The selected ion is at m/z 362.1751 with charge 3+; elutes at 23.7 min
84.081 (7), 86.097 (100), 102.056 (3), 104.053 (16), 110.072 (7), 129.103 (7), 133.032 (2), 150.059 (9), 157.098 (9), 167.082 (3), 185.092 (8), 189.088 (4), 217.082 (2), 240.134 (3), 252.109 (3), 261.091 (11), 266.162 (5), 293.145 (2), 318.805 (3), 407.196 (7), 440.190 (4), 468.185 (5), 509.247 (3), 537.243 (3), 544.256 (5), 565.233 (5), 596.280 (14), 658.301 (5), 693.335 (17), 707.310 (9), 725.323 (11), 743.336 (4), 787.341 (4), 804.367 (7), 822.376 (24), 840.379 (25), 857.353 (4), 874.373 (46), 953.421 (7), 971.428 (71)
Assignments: immonium L/I = 86.097, y8 = 971.428, y7 = 874.373, internal PSENHK = 693.335, immonium M = 104.053, y2-H2O = 261.091, internal PS-CO = 157.098, y1 = 150.059, internal PS = 185.092, immonium H = 110.072, immonium K-NH3 = 84.081, y3 = 407.196, y8-H2O = 953.421, y5 = 658.301, internal SENH = 468.185, internal PSENH = 565.233, y4 = 544.256, internal HK = 266.162, y6 = 787.341, internal SE-CO = 189.088, y7-NH3 = 857.353, internal NH = 252.109, internal ENHK = 509.247, internal PS-H2O = 167.082, immonium E = 102.056, internal SE = 217.082
Proposed peptide: LPSENHKEM
Conf.: almost certain
Monoisotopic mass: 1083.5019 Da; Explained intensity: 76%; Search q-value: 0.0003; Protein: Mitochondrial import receptor subunit TOM34 (TOMM34, Q15785); Protein positions: 161-169; Species: Homo sapiens; Observed mass: 1083.503 Da

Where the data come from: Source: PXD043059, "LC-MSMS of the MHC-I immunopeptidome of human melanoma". Species of origin: Homo sapiens. Sample conditions: extract: MHC class I immunoprecipitated peptides. Peptides analyzed as is, no protease digest. The measurements were made on orbitrap.